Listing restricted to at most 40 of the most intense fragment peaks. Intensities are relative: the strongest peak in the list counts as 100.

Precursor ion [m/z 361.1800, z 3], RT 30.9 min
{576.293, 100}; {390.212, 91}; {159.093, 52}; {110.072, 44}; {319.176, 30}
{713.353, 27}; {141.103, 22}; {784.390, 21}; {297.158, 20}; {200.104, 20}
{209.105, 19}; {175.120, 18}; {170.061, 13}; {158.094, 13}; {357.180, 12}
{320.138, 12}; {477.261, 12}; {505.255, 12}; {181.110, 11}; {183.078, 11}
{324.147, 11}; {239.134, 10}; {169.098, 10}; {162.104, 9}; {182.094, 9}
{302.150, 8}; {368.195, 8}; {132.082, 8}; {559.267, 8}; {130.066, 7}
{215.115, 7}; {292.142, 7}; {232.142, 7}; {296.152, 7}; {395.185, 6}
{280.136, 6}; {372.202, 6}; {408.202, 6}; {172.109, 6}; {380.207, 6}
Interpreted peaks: 175.120 (y(1) +R), 232.142 (y(2) +G), 319.176 (y(3) +S), 390.212 (y(4) +A), 576.293 (y(5) +W), 713.353 (y(6) +H), 357.180 (y(6)++), 784.390 (y(7) +A), 169.098 (b(2) +PA), 297.158 (b(3) +Q), 368.195 (b(4) +A), 505.255 (b(5) +H), 158.094 (y(1)-NH3), 215.115 (y(2)-NH3), 302.150 (y(3)-NH3), 372.202 (y(4)-H2O), 559.267 (y(5)-NH3), 280.136 (y(5)-NH3++), 141.103 (a(2)), 477.261 (a(5)), 172.109 (int. AQ-CO), 181.110 (int. AH-CO), 200.104 (int. AQ), 209.105 (int. AH), 296.152 (int. HW-CO), 324.147 (int. HW), 395.185 (int. AHW), 408.202 (int. AQAH), 110.072 (H immonium), 159.093 (W immonium)
Rank 1: PAQAHWASGR with an M+1 precursor [0.90]
Modified residues: none
Elemental formula: C47H69N17O13
Bonds covered: 8 of 9
Protein's organism: Homo sapiens
Neutral mass: 1080.518 Da (M+1 peak)
Residues whose order the peaks leave open: P1-A2

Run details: Organism(s): Homo sapiens. These are HCD spectra.